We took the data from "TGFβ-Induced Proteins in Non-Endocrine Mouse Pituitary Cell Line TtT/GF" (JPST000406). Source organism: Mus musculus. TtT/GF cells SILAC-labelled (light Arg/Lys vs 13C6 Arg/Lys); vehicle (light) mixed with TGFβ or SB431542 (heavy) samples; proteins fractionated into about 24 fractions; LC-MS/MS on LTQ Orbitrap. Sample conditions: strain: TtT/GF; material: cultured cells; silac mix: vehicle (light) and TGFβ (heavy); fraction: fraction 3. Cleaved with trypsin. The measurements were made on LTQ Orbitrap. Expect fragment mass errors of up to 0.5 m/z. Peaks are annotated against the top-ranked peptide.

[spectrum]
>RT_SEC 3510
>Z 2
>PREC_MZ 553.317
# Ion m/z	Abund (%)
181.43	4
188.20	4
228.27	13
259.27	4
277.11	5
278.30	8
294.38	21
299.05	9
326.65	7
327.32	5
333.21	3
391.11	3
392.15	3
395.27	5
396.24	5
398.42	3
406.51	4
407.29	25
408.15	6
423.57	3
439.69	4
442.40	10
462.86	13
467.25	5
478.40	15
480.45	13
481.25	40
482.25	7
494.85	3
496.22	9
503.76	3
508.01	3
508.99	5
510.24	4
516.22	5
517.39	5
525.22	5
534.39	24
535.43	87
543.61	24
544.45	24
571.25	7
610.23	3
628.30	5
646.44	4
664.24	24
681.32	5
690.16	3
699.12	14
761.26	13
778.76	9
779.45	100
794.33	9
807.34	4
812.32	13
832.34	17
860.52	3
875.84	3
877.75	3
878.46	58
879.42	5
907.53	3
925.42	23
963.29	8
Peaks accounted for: [(294.38, "y2"), (407.29, "y3"), (478.40, "y4"), (535.43, "y5"), (664.24, "y6"), (779.45, "y7"), (878.46, "y8"), (496.22, "y9++"), (228.27, "b3"), (327.32, "b4"), (442.40, "b5"), (571.25, "b6"), (628.30, "b7"), (699.12, "b8"), (812.32, "b9"), (925.42, "b10"), (277.11, "y2-NH3"), (646.44, "y6-H2O"), (860.52, "y8-H2O"), (610.23, "b7-H2O"), (681.32, "b8-H2O"), (794.33, "b9-H2O"), (907.53, "b10-H2O"), (544.45, "p-H2O++"), (408.15, "y3 iso1"), (879.42, "y8 iso1")]
Putative peptide: GGIVDEGALLR[Label:13C(6)] (prob. 99%)
Modifications: a heavy SILAC label on R11 | Molecular formula: C41[13C]6H82N14O16 | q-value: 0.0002 | Source protein: D-3-phosphoglycerate dehydrogenase (Phgdh, Q61753) | Location: 237-247 | Neutral mass: 1104.619 Da